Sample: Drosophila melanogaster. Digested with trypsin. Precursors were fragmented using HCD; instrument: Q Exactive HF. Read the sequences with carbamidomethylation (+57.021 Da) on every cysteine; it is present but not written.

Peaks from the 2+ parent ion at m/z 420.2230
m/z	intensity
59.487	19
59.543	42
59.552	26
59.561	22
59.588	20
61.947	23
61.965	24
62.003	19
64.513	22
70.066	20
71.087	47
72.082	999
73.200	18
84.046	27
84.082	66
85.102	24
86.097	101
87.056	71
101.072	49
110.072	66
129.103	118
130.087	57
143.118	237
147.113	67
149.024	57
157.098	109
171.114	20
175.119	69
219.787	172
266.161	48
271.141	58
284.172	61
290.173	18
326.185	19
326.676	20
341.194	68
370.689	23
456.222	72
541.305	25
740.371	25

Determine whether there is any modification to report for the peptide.
No, none.

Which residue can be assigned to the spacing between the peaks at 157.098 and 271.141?
Peak-to-peak difference 114.043; matches asparagine (N), residue mass 114.043.

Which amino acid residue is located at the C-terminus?
Lysine, symbol K.

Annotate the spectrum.
147.113 y1
284.172 y2
341.194 y3
456.222 y4
740.371 y7
370.689 y7^2
157.098 b2
271.141 b3
130.087 y1-NH3
266.161 y2-H2O
129.103 a2
72.082 imm(V)
84.082 imm(K-NH3)
86.097 imm(L/I)
87.056 imm(N)
110.072 imm(H)

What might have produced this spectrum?
#1 VGNLDGHK, confident

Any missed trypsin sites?
No.